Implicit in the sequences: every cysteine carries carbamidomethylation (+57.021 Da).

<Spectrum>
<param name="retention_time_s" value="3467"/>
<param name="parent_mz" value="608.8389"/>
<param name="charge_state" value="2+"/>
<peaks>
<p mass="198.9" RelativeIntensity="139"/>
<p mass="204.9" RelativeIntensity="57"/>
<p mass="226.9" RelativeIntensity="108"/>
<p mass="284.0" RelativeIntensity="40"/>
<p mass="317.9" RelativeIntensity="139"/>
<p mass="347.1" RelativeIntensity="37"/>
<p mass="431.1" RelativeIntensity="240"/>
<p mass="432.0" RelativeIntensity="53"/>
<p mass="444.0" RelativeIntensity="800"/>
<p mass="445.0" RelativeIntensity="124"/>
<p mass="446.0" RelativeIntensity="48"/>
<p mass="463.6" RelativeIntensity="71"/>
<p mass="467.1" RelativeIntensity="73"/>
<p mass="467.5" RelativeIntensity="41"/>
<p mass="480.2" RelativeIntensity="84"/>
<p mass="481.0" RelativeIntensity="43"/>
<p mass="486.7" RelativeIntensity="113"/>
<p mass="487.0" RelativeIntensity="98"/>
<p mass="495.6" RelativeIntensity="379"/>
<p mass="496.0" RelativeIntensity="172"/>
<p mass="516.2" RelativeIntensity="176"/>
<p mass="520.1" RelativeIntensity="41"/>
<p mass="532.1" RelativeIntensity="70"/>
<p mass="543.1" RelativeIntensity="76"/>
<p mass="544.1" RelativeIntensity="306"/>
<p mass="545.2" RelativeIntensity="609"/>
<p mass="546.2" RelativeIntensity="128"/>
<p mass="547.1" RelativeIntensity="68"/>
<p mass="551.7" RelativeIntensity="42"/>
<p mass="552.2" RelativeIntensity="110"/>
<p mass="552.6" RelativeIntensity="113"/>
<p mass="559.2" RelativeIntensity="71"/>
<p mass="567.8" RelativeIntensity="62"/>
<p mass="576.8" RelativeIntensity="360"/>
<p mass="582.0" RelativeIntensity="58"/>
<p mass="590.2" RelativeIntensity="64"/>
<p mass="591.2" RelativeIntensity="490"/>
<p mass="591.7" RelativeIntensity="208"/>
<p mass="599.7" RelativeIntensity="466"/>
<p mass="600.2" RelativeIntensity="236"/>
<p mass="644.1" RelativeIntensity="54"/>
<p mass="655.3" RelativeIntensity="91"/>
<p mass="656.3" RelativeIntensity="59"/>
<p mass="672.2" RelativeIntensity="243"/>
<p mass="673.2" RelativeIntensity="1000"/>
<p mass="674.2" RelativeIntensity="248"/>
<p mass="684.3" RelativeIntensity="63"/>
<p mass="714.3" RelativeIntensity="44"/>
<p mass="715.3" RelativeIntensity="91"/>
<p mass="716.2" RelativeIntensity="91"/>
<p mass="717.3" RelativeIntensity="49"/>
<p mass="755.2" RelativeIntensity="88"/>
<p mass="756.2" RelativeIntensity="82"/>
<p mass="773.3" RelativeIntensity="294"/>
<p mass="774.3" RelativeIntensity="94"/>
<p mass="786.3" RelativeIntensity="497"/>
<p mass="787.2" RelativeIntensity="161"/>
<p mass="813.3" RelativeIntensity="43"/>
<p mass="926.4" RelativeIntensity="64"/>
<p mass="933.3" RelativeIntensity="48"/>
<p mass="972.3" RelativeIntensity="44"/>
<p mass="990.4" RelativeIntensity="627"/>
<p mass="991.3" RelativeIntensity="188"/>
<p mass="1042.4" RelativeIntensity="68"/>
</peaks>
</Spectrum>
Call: LLGM(+15.99)IQTPATR
Conf.: 0.99
Error: -1.1 ppm | Bonds covered: 9 of 10 | Order not shown by the fragments: A9-T10
Peak assignments: 347.1 (y_3) | 444.0 (y_4) | 545.2 (y_5) | 673.2 (y_6) | 786.3 (y_7) | 933.3 (y_8) | 467.1 (y_8++) | 990.4 (y_9) | 495.6 (y_9++) | 552.2 (y_10++) | 226.9 (b_2) | 284.0 (b_3) | 431.1 (b_4) | 544.1 (b_5) | 672.2 (b_6) | 773.3 (b_7) | 1042.4 (b_10) | 972.3 (y_9-H2O) | 486.7 (y_9-H2O++) | 755.2 (b_7-H2O) | 516.2 (a_5) | 655.3 (b_6-NH3 or y_6-H2O) | 599.7 (precursor-H2O++) | 432.0 (b_4 isotope) | 445.0 (y_4 isotope) | 546.2 (y_5 isotope) | 674.2 (y_6 isotope) | 774.3 (b_7 isotope) | 787.2 (y_7 isotope) | 991.3 (y_9 isotope)

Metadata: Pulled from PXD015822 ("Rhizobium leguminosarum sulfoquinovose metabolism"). The biological material was derived from Rhizobium cf. leguminosarum. Experimental condition: material: whole cell lysate; treatment: sulfoquinovose. Enzyme: trypsin. Spectra from LTQ Orbitrap Elite, fragmentation method CID. Fragment tolerance: 0.5 m/z.